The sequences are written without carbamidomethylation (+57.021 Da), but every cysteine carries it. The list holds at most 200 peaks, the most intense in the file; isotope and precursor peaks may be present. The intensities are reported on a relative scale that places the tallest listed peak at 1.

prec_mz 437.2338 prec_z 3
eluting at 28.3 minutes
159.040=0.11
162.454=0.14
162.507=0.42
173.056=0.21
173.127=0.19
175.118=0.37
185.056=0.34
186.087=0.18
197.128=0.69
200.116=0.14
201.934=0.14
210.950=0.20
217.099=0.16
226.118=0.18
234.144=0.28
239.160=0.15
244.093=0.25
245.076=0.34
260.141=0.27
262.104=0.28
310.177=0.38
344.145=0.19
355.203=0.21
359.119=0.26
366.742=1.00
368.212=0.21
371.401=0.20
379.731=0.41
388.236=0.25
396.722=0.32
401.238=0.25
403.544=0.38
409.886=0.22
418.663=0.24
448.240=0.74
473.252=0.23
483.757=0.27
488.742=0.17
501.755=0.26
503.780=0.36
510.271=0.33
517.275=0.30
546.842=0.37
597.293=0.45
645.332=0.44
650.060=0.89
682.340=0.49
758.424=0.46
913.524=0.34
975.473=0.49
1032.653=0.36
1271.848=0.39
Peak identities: y1 (175.118), y3 (388.236), y7^2+ (448.240), y8^2+ (483.757), y4 (517.275), y5 (645.332), y6 (758.424)
Peptide matches:
#1 ELTAHLQEVNR (confident, 99%)
Modified residues: none | Molecular formula: C55H92N18O19 | Error: +0.7 ppm | Explained intensity: 17% | Backbone bonds with an ion: 7 of 10 | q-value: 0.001

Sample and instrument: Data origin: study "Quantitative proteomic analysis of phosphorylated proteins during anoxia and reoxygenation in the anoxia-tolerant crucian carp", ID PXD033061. The sample under study is from Carassius carassius. Digested with trypsin. The mass spectrometer was Q Exactive.